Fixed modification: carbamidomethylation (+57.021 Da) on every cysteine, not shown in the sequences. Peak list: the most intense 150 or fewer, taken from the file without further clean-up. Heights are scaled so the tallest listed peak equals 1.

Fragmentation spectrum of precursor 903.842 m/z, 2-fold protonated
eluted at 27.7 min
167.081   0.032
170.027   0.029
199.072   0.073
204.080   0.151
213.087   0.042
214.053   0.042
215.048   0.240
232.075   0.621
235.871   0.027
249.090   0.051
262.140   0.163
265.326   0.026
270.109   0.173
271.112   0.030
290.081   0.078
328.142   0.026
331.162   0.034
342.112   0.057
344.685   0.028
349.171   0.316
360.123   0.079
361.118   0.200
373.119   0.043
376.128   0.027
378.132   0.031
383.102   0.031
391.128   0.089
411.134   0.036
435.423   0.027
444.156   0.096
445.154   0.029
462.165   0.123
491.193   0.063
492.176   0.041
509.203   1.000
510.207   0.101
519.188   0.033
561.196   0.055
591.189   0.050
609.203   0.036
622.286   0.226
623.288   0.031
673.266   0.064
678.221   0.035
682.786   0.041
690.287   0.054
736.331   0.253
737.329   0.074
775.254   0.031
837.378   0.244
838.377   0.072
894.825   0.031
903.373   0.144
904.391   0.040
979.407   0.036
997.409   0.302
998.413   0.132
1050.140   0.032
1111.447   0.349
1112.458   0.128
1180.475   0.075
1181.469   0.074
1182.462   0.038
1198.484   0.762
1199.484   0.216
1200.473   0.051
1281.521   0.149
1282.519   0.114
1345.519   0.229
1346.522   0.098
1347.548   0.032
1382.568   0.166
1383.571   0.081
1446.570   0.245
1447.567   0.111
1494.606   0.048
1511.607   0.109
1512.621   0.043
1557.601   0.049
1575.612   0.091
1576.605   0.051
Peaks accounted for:
* 204.08 = a(2)
* 232.08 = b(2)
* 249.09 = int. TM[Oxidation]
* 262.14 = y(2)
* 290.08 = int. CE
* 331.16 = y(3)-H2O
* 349.17 = y(3)
* 360.12 = int. ETM[Oxidation]-H2O
* 361.12 = b(3)
* 373.12 = int. CET-H2O
* 376.13 = int. NCT
* 378.13 = int. ETM[Oxidation]
* 391.13 = int. CET
* 444.16 = b(4)-H2O
* 462.17 = b(4)
* 491.19 = y(4)-H2O
* 492.18 = y(4)-NH3
* 509.20 = y(4)
* 510.21 = y(4) iso1
* 591.19 = b(5)-H2O
* 609.20 = b(5)
* 622.29 = y(5)
* 623.29 = y(5) iso1
* 673.27 = y(11)^2
* 678.22 = b(6)-H2O
* 736.33 = y(6)
* 737.33 = y(6) iso1
* 837.38 = y(7)
* 838.38 = y(7) iso1
* 979.41 = y(8)-H2O
* 997.41 = y(8)
* 998.41 = y(8) iso1
* 1111.45 = y(9)
* 1112.46 = y(9) iso1
* 1180.48 = y(10)-H2O
* 1181.47 = y(10)-H2O iso1
* 1182.46 = y(10)-H2O iso2
* 1198.48 = y(10)
* 1199.48 = y(10) iso1
* 1281.52 = y(11)-CH4SO
* 1282.52 = y(11)-CH4SO iso1
* 1345.52 = y(11)
* 1346.52 = y(11) iso1
* 1382.57 = y(12)-CH4SO
* 1383.57 = y(12)-CH4SO iso1
* 1446.57 = y(12)
* 1447.57 = y(12) iso1
* 1511.61 = y(13)-CH4SO
* 1512.62 = y(13)-CH4SO iso1
* 1557.60 = y(13)-H2O
* 1575.61 = y(13)
* 1576.61 = y(13) iso1
Likeliest peptide: ACETM[Oxidation]SNCTNICSDK
Reliability: 99%
Also possible: none close
Modified residues: oxidation on M5
Elemental formula: C66H111N21O30S4
Calculated mass: 1805.6689 Da
Share of listed intensity explained: 84%
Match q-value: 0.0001
Observed mass: 1805.669 Da

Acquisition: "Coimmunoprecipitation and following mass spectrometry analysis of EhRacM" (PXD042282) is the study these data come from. The sample originates from Entamoeba histolytica HM-1:IMSS. Conditions of this sample: strain: HM-1:IMSS; material: trophozoites; genotype: empty vector (pEhEx-HA mock); treatment: DSP crosslinking; medium: BIS medium; extract: anti-HA co-immunoprecipitation eluate. For digestion, trypsin was used. Mass spectrometer used: Orbitrap Fusion Lumos.